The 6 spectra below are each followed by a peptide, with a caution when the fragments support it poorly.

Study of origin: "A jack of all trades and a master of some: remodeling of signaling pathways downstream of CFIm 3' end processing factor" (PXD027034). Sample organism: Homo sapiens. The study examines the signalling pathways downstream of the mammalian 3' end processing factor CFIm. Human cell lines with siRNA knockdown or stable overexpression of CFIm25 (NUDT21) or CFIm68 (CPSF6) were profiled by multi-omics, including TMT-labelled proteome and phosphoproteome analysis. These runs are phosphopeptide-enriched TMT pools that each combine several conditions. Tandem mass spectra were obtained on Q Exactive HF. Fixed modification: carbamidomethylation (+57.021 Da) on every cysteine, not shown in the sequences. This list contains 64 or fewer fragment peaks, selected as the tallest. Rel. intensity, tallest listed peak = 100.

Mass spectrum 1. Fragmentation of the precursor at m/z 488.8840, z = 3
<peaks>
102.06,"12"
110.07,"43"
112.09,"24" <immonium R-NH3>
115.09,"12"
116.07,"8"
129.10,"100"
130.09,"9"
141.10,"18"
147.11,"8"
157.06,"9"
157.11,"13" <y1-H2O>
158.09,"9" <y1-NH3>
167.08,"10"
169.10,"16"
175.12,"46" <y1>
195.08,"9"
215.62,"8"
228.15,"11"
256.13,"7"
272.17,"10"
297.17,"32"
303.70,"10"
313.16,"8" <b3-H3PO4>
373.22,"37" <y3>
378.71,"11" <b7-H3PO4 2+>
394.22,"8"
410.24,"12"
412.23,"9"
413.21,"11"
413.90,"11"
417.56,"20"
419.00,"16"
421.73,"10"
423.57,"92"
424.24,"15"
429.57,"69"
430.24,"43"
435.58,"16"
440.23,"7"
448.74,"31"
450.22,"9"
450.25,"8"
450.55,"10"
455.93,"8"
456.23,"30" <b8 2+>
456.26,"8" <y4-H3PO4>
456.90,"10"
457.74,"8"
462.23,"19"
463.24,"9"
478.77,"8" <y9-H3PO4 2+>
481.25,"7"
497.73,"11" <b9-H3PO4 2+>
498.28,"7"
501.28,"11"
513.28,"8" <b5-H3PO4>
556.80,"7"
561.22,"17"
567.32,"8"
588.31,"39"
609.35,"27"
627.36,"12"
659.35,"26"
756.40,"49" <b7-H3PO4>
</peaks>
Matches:
1) RSS[+79.9663]LSSRGT[+79.9663]PTR (prob. 0.40)
2) RSSLS[+79.9663]SRGT[+79.9663]PTR (prob. 0.30)
3) RS[+79.9663]SLSSRGT[+79.9663]PTR (prob. 0.15)
These differ only in where the modification sits.
From protein: Nuclear pore complex protein Nup133 (NUP133, Q8WUM0) | Neutral mass: 1463.630 Da

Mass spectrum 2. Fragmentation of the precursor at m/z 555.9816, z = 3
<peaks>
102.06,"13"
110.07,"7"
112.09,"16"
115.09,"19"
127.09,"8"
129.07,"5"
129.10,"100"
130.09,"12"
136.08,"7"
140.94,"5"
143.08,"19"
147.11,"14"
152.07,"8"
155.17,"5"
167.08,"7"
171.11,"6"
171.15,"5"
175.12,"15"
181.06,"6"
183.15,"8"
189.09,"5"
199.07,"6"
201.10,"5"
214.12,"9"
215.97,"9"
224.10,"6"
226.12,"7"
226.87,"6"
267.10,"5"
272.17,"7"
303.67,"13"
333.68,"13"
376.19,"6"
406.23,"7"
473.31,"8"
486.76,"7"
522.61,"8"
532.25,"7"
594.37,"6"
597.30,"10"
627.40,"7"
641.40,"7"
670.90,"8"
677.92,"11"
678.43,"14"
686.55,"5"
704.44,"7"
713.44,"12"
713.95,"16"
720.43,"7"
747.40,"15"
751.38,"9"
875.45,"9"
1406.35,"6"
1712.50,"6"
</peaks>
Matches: unidentified
Neutral mass: 1664.923 Da

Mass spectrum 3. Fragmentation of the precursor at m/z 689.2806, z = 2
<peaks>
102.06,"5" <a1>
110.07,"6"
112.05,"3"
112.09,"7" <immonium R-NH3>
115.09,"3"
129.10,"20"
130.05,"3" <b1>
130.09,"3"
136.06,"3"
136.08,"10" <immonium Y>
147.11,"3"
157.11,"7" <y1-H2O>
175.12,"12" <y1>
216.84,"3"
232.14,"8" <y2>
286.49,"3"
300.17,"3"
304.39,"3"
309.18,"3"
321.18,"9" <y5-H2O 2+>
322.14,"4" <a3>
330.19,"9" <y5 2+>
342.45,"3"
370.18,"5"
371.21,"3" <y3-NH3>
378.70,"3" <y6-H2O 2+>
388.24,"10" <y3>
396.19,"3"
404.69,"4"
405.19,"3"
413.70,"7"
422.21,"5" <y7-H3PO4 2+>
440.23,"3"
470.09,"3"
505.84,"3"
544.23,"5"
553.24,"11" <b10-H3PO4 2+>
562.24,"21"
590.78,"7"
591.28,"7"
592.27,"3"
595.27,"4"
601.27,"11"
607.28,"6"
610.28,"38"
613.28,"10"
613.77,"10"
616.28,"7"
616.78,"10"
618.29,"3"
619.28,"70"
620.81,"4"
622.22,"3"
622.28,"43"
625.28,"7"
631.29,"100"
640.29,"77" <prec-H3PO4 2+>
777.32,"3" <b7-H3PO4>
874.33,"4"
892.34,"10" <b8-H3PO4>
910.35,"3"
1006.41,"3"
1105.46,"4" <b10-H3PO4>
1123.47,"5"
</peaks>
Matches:
1) [+42.0106]-SGYSS[+79.9663]DRDRGR (prob. 0.95)
2) [+42.0106]-SGYS[+79.9663]SDRDRGR (prob. 0.05)
These differ only in where the modification sits.
Modifications: acetylation on the N-terminus and phosphorylation on S5 | Precursor mass error: -0.3 ppm | Cleavages seen: 5 of 10 | From protein: Probable ATP-dependent RNA helicase DDX5 (DDX5, P17844) | Neutral mass: 1376.547 Da | Residues whose order the peaks leave open: G2-D6, R7-D8

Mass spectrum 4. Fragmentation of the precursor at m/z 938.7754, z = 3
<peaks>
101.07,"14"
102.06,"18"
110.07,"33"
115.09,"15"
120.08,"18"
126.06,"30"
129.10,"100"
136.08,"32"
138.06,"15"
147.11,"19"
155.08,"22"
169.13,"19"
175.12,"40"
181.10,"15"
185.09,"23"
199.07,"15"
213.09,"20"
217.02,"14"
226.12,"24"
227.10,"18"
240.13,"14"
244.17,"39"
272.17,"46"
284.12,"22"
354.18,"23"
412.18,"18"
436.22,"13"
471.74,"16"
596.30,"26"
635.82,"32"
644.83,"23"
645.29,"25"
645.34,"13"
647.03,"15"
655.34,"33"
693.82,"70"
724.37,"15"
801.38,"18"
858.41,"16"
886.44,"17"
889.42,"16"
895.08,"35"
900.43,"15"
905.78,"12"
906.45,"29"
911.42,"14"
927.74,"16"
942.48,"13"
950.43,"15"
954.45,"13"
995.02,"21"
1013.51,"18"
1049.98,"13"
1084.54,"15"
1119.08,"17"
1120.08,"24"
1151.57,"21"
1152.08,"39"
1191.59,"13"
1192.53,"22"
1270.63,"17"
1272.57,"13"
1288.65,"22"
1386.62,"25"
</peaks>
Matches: not identified
Neutral mass: 2813.304 Da

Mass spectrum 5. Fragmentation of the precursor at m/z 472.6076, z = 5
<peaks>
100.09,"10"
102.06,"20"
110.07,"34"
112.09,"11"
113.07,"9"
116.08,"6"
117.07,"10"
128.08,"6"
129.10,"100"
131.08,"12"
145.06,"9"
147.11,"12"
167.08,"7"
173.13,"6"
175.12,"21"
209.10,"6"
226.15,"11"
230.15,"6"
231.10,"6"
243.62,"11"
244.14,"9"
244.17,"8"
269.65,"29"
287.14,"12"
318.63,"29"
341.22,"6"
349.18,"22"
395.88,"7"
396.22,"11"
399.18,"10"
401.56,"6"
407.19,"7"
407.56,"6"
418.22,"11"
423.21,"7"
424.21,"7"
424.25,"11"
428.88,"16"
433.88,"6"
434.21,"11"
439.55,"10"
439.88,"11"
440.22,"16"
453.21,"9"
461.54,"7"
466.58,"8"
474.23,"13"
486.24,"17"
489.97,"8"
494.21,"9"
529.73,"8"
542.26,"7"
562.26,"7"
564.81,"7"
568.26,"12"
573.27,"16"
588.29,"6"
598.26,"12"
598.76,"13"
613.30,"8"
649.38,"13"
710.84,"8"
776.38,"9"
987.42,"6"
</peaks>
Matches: unknown
Neutral mass: 2358.002 Da

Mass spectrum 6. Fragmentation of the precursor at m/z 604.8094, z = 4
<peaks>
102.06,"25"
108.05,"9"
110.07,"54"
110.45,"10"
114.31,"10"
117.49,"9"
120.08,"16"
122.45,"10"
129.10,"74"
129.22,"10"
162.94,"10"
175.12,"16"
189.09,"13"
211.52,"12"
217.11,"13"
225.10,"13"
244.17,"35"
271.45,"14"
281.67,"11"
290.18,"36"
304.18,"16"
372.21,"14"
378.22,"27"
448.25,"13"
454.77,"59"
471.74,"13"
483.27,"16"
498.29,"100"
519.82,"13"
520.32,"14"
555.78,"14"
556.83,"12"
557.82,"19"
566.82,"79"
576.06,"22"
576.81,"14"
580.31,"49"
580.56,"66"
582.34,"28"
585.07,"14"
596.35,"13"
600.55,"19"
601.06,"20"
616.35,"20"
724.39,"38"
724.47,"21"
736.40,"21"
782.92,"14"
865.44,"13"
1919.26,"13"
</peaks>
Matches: not identified
Neutral mass: 2415.208 Da